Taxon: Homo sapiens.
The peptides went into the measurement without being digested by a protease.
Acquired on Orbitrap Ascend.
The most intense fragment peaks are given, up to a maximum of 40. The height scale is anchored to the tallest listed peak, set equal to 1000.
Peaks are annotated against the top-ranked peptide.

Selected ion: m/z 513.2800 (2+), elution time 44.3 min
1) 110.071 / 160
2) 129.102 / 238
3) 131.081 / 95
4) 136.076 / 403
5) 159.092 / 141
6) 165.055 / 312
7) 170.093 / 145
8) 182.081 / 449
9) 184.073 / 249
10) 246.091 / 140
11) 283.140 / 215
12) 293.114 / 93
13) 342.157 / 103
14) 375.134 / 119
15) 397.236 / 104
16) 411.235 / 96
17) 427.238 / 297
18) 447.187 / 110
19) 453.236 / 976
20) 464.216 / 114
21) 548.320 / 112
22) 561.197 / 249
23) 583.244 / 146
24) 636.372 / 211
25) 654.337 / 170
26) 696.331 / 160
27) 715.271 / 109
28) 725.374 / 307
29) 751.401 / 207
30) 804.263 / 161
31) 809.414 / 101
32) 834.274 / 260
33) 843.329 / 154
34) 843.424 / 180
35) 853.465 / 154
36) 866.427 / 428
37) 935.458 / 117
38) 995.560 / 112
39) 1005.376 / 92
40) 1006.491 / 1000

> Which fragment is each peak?
y2+ = 342.157; y5+ = 654.337; y6+ = 725.374; y7+ = 853.465; y7++ = 427.238; b8++ = 411.235; immonium H = 110.071; immonium W = 159.092

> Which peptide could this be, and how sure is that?
TAKALQAHW, 99%